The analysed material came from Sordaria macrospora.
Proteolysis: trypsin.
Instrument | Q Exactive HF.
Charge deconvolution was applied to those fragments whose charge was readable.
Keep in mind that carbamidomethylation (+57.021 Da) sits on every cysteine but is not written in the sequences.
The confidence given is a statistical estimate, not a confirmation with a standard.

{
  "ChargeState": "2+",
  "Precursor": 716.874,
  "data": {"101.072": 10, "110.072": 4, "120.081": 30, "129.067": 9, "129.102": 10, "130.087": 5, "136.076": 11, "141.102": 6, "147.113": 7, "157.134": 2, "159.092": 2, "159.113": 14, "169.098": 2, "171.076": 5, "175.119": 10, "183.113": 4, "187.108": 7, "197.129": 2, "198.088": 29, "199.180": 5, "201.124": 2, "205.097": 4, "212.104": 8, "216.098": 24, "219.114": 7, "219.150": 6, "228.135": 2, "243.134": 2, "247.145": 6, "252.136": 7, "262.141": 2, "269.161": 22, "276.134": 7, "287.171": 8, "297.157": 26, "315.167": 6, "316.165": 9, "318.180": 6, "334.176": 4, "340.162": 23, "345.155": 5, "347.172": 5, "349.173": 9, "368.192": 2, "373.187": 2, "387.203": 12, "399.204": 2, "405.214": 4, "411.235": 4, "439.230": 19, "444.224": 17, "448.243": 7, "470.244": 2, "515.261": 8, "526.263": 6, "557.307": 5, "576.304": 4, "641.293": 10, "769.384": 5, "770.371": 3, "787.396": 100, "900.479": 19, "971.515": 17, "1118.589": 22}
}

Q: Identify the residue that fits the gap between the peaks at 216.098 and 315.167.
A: They sit 99.069 apart, and that matches valine (V) (residue mass 99.068).

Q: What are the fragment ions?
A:
y1 147.113
y2 262.141
y3 349.173
y4 448.243
y5 576.304
y7 787.396
y8 900.479
y9 971.515
y10 1118.589
b2 129.067
b3 216.098
b4 315.167
y1-18 129.102
y1-17 130.087
y7-18 769.384
y7-17 770.371
b3-18 198.088
b4-18 297.157
b5-18 444.224
b6-18 515.261
a2 101.072
a4 287.171
internal SV-28 159.113
internal SV-18 169.098
internal SV 187.108
internal PN 212.104
internal FA 219.114
internal VF-28 219.150
internal QV 228.135
internal VF 247.145
internal SVF-18 316.165
internal VFA 318.180
internal SVF 334.176
internal PNQ 340.162
internal ASVF 405.214
internal PNQV 439.230
internal PNQVS 526.263
internal PNQVSD 641.293
F immonium 120.081

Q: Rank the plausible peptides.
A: GASVFAIPNQVSDK, firm, 99%

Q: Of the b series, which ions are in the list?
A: b2, b3 and b4.

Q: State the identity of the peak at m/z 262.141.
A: The peak at m/z 262.141 is y2: the last 2 residues (DK), charge 1+.